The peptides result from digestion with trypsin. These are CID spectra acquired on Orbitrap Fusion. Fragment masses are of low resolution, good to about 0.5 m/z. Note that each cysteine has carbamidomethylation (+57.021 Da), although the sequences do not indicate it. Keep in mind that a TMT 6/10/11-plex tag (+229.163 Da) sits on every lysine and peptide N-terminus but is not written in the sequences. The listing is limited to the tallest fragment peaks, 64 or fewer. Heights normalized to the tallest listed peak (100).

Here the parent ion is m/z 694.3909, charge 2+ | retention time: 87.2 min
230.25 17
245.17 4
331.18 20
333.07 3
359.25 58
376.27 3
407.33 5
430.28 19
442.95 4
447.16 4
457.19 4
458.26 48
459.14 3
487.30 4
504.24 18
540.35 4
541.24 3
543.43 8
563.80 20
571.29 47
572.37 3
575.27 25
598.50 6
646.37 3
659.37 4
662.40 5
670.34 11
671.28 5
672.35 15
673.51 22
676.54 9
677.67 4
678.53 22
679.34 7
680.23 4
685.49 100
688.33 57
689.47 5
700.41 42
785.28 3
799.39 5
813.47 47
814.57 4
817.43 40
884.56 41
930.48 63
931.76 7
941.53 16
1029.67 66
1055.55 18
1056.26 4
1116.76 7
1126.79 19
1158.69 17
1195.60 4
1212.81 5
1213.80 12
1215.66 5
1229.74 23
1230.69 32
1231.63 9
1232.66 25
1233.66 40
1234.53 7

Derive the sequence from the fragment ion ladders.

The neutral mass calculated from the precursor m/z 694.3909 and charge 2+ is 1386.767 Da.

y ladder as read from the C-terminus, with water plus a proton (19.018) as the base:
y 333.07: +314.05 = a gap, perhaps Q + W
y 447.16: +114.09 = N
y 504.24: +57.08 = G
y 575.27: +71.03 = A
y 688.33: +113.06 = L/I
y 817.43: +129.10 = E
y 930.48: +113.05 = L/I
y 1029.67: +99.19 = V
Mass difference, last y ion to MH+: 358.10 = E with the terminal +229.16

We read the b series from the N-terminus, starting from a proton (1.007):
b1 359.25: +358.24 = E with the terminal +229.16
b2 458.26: +99.01 = V
b3 571.29: +113.03 = L/I
b4 700.41: +129.12 = E
b5 813.47: +113.06 = L/I
b6 884.56: +71.09 = A
b7 941.53: +56.97 = G
b8 1055.55: +114.02 = N
b9 1126.79: +71.24 = A
b10 1213.80: +87.01 = S
Whole peptide (MH+, less water) minus the last b ion: 155.96 = R

Sequence matched: EVLELAGNASR (theoretical mass 1386.767 Da). These steps cannot tell L from I.

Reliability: 99%
Peaks accounted for: 685.49 p-H2O^2; 1029.67 y10; 930.48 y9; 359.25 b1; 688.33 y7; 458.26 b2; 571.29 b3; 813.47 b5; 700.41 b4; 884.56 b6; 817.43 y8; 575.27 y6; 331.18 a1; 430.28 a2; 1126.79 b9; 1055.55 b8; 504.24 y5; 941.53 b7; 672.35 a4; 1213.80 b10; 670.34 y7-H2O; 543.43 a3; 799.39 y8-H2O; 689.47 y7 13C; 487.30 y5-NH3; 245.17 y2-NH3; 814.57 b5 13C; 1195.60 b10-H2O; 447.16 y4; 572.37 b3 13C; 333.07 y3; 459.14 b2 13C